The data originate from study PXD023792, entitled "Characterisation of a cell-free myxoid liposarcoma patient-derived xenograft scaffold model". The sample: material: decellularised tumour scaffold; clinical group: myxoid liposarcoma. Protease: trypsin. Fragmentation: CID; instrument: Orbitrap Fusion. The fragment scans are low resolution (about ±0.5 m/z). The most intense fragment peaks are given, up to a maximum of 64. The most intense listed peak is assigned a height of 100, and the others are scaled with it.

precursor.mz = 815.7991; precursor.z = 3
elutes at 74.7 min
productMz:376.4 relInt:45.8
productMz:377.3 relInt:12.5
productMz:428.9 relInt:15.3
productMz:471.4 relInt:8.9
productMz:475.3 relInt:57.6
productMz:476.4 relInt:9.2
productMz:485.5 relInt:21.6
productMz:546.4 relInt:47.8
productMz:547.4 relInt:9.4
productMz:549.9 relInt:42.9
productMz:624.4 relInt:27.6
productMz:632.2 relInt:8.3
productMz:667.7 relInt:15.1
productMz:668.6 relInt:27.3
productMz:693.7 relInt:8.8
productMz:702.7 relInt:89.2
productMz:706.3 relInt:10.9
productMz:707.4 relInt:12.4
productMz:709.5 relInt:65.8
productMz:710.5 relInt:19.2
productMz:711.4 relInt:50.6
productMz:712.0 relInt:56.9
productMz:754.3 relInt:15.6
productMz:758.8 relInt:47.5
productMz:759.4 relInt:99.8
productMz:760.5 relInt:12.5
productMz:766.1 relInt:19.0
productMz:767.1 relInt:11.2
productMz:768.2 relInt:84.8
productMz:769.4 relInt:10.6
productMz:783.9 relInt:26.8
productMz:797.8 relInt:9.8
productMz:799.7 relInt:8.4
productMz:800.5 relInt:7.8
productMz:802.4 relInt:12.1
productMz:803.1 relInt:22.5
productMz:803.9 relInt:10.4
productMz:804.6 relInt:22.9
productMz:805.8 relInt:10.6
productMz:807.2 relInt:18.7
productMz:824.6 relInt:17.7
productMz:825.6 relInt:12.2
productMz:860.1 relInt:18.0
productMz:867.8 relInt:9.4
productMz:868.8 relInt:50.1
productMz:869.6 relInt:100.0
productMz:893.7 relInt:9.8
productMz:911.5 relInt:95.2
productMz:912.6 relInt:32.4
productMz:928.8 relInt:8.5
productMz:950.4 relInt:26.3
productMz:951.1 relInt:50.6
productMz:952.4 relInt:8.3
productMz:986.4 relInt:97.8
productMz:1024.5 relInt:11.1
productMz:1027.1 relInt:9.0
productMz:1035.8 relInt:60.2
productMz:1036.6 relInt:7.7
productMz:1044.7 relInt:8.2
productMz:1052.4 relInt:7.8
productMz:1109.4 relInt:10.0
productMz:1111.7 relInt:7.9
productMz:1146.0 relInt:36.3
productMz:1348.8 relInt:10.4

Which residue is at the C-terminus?
Lysine, K.

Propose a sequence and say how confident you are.
[TMT6plex]-K[TMT6plex]VIGIEC[Methylthio]SSISDYAVK[TMT6plex]
Reliability: 99%

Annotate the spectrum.
* 376.4 = y1
* 475.3 = y2
* 546.4 = y3
* 709.5 = y4
* 911.5 = y6
* 1024.5 = y7
* 1111.7 = y8
* 799.7 = b3
* 428.9 = b4(2+)
* 485.5 = b5(2+)
* 549.9 = b6(2+)
* 624.4 = b7(2+)
* 711.4 = b9(2+)
* 768.2 = b10(2+)
* 868.8 = b12(2+)
* 950.4 = b13(2+)
* 986.4 = b14(2+)
* 1035.8 = b15(2+)
* 860.1 = b12-18(2+)
* 377.3 = y1 isotope
* 476.4 = y2 isotope
* 547.4 = y3 isotope
* 710.5 = y4 isotope
* 912.6 = y6 isotope